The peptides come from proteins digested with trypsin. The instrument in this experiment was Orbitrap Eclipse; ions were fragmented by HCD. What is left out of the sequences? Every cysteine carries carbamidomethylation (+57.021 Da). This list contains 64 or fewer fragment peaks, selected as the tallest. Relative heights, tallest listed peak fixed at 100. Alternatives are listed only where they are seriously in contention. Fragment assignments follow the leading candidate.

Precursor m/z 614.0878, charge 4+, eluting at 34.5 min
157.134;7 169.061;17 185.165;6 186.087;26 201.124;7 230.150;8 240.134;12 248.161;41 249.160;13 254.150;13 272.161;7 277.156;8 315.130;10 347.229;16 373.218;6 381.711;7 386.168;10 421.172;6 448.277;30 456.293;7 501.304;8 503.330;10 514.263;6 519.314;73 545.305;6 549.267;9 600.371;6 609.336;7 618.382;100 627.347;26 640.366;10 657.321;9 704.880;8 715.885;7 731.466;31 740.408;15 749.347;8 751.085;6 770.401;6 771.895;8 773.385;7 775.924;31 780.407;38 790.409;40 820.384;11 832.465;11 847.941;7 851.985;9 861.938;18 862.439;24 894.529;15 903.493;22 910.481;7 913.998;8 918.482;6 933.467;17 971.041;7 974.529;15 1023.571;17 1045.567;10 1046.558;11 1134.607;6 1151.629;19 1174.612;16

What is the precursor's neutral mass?
The m/z less the proton mass (1.00728), all multiplied by 4, is 2452.322 Da.

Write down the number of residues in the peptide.
Number of residues: 22.

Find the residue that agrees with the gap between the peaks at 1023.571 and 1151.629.
The spacing comes out at 128.058. That corresponds to glutamine (Q), residue mass 128.059.

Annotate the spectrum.
248.161: y2 +TK, 347.229: y3 +V, 448.277: y4 +T, 519.314: y5 +A, 618.382: y6 +V, 731.466: y7 +I, 894.529: y8 +Y, 1023.571: y9 +E, 1151.629: y10 +Q, 640.366: y11^2 +K, 740.408: y13^2 +AE, 775.924: y14^2 +A, 832.465: y15^2 +L, 913.998: y16^2 +Y, 186.087: b2 +GQ, 315.130: b3 +E, 386.168: b4 +A, 514.263: b5 +K, 627.347: b6 +L, 790.409: b7 +Y, 903.493: b8 +L, 974.529: b9 +A, 1045.567: b10 +A, 1174.612: b11 +E, 715.885: b13^2 +KQ, 780.407: b14^2 +E, 861.938: b15^2 +Y, 918.482: b16^2 +I, 230.150: y2-18, 501.304: y5-18, 600.371: y6-18, 169.061: b2-17, 609.336: b6-18, 773.385: b7-17, 771.895: b14-17^2, 201.124: int(TV), 249.160: int(LY-28), 254.150: int(VAT-18), 272.161: int(VAT), 277.156: int(LY), 421.172: int(QEY), 549.267: int(KQEY), 862.439: b15^2+i

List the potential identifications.
GQEAKLYLAAEKQEYIVATVTK
Conf.: confident
Not ruled out: none in contention

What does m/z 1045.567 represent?
m/z: 1045.567 | Ion: b10 | Description: the first 10 residues (GQEAKLYLAA), charge 1+

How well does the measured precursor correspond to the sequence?
The m/z should be 614.0876 in theory, so the error is +0.3 ppm.